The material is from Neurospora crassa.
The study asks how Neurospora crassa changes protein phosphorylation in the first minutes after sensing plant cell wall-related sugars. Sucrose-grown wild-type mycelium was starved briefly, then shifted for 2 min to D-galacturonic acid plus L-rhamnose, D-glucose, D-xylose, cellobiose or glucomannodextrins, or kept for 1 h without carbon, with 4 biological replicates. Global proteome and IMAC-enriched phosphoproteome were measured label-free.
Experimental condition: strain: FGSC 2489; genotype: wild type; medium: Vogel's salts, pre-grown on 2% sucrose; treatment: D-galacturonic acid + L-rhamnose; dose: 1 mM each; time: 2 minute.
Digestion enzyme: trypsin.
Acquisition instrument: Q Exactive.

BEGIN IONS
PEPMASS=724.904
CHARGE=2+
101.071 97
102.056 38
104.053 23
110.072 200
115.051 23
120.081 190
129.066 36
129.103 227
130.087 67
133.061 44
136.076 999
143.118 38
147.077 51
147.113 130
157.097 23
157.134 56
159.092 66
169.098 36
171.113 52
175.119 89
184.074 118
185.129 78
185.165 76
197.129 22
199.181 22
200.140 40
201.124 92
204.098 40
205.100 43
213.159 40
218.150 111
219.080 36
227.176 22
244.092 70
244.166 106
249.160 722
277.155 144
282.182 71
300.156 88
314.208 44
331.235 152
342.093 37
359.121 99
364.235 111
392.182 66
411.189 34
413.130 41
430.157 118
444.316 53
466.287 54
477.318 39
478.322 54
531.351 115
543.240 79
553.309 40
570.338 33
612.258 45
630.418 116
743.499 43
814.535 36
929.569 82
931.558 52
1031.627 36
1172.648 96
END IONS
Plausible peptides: {"YIDQDAIVSILAK": "very high, 99%"}
Theoretical neutral mass: 1447.7922 Da
Matched intensity: 67%
Cleavages seen: 11 of 12
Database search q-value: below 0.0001
Organism: Neurospora crassa
Fragment matches:
147.113  y1+
218.150  y2+
331.235  y3+
444.316  y4+
531.351  y5+
630.418  y6+
743.499  y7+
814.535  y8+
929.569  y9+
1172.648  y11+
277.155  b2+
392.182  b3+
129.103  y1-H2O+
130.087  y1-NH3+
200.140  y2-H2O+
201.124  y2-NH3+
314.208  y3-NH3+
249.160  a2+
157.134  internal AI-CO
185.129  internal AI
185.165  internal IV-CO
199.181  internal IL-CO
213.159  internal IV
227.176  internal IL
244.092  internal DQ
300.156  internal DAI
359.121  internal DQD
430.157  internal DQDA
101.071  imm(Q)
136.076  imm(Y)